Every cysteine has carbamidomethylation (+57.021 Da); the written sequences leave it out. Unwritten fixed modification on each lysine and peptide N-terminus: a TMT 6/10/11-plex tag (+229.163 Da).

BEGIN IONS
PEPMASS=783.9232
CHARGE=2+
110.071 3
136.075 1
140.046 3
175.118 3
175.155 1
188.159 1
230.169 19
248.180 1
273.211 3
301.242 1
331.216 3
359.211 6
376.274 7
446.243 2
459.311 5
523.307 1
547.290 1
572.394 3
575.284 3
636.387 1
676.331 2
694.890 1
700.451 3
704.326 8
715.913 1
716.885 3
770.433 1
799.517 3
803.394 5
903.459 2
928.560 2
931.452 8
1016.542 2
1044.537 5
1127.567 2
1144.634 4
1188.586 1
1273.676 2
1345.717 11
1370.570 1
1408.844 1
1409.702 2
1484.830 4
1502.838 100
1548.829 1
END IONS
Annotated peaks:
* 376.274 = y1 +K
* 523.307 = y2 +M[Oxidation]
* 636.387 = y3 +L
* 359.211 = b1 +E
* 446.243 = b2 +S
* 575.284 = b3 +E
* 704.326 = b4 +E
* 803.394 = b5 +V
* 931.452 = b6 +Q
* 1044.537 = b7 +L
* 459.311 = y2-CH4SO
* 572.394 = y3-CH4SO
* 700.451 = y4-CH4SO
* 799.517 = y5-CH4SO
* 928.560 = y6-CH4SO
* 1144.634 = y8-CH4SO
* 1127.567 = b8-CH4SO
* 331.216 = a1
* 547.290 = a3
* 676.331 = a4
* 903.459 = a6
* 1016.542 = a7
* 230.169 = tag ion
Peptide: ESEEVQLM[Oxidation]K [99%]
Mods: oxidation on M8; Formula: C61[13C]8H117N13[15N]2O23S; Monoisotopic mass: 1565.8377 Da; Precursor error: -3.7 ppm; Share of listed intensity explained: 39%; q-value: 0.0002; From protein: Ammonia transporter (NEMVEDRAFT_v1g171313, A7SJM6); Protein's organism: Nematostella vectensis; Observed mass: 1565.832 Da

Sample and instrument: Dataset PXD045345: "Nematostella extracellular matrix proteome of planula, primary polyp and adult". Sample organism: Nematostella vectensis. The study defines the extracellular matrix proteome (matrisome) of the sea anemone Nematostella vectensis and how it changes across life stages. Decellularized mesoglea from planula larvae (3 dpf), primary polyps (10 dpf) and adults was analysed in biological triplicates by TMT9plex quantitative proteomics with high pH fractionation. Sample details: material: decellularized mesoglea (extracellular matrix). The digest was prepared with trypsin. The data come from Q Exactive.